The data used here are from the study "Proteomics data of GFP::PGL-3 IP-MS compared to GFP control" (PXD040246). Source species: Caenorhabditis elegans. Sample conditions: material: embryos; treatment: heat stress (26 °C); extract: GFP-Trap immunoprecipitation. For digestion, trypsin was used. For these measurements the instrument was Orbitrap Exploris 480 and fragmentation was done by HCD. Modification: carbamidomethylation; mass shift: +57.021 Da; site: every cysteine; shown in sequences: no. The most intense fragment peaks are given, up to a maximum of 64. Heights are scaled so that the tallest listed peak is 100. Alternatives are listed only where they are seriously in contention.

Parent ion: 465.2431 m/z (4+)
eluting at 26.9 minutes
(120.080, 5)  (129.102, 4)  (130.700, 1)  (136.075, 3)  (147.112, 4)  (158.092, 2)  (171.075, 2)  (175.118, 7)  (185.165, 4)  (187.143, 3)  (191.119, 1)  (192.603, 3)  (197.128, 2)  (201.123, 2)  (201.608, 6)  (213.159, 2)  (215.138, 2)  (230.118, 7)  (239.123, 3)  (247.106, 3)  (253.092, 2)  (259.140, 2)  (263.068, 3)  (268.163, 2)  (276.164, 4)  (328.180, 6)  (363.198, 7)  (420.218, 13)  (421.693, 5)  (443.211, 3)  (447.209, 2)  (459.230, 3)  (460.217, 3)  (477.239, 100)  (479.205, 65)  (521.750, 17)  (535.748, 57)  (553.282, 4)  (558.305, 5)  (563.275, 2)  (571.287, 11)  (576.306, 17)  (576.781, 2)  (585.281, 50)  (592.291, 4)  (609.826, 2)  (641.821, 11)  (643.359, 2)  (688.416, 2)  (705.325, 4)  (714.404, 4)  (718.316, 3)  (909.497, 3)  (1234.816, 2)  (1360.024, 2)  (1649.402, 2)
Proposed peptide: M(+15.99)DKSQVHDIVLVGGSTR (99%)
Calculated monoisotopic mass: 1856.9414 Da
Error: +1.0 ppm
Bond coverage: 12 of 16
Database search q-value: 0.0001
From protein: Heat shock protein hsp-1 (hsp-1, P09446)
What each peak is:
y1 175.118
y2 276.164
y3 363.198
y4 420.218
y5 477.239
y5(2+) 239.123
y6 576.306
b2 263.068
b6 705.325
b7(2+) 421.693
b8(2+) 479.205
b9(2+) 535.748
b10(2+) 585.281
b11(2+) 641.821
y1-NH3 158.092
y2-NH3 259.140
y4-H2O(2+) 201.608
y5-H2O 459.230
y5-NH3 460.217
y5-H2O(2+) 230.118
internal-IV-CO 185.165
internal-IV 213.159
internal-HD 253.092